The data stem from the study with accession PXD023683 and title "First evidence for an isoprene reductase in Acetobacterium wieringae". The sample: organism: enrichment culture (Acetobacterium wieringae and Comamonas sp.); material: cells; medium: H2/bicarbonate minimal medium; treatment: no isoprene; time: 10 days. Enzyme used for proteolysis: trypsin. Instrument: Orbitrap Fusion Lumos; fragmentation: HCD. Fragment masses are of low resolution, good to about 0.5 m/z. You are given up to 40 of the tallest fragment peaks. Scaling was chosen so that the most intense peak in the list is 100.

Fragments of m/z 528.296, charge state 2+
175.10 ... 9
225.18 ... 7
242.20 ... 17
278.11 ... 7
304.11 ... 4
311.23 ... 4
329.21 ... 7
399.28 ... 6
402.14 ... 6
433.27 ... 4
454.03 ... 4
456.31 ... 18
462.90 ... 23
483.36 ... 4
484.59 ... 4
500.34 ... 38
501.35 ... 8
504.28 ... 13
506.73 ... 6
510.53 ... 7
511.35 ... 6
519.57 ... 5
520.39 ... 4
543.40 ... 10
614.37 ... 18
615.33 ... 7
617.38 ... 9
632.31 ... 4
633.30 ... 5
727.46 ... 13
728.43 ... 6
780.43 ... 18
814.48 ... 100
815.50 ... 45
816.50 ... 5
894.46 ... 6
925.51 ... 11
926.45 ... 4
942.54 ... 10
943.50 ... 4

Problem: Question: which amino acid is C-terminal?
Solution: Arginine, symbol R.

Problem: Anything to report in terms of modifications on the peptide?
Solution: Modifications to report: none.

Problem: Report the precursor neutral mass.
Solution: 1054.577 Da, found by subtracting 1.00728 from the m/z and multiplying the difference by 2.

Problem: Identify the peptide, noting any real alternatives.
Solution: IQSLNPVER 99%

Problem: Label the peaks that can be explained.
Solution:
m/z 175.10: y1
m/z 225.18: b2-17
m/z 242.20: b2
m/z 304.11: y2
m/z 311.23: b3-18
m/z 329.21: b3
m/z 462.90: y8-18^2
m/z 483.36: y4-17
m/z 500.34: y4
m/z 501.35: y4 isotope
m/z 614.37: y5
m/z 615.33: y5 isotope
m/z 727.46: y6
m/z 728.43: y6 isotope
m/z 814.48: y7
m/z 815.50: y7 isotope
m/z 925.51: y8-17
m/z 926.45: y8-17 isotope
m/z 942.54: y8
m/z 943.50: y8 isotope

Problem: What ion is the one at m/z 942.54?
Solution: The ion y8 gives the peak at m/z 942.54; it corresponds to the last 8 residues (QSLNPVER), charge 1+.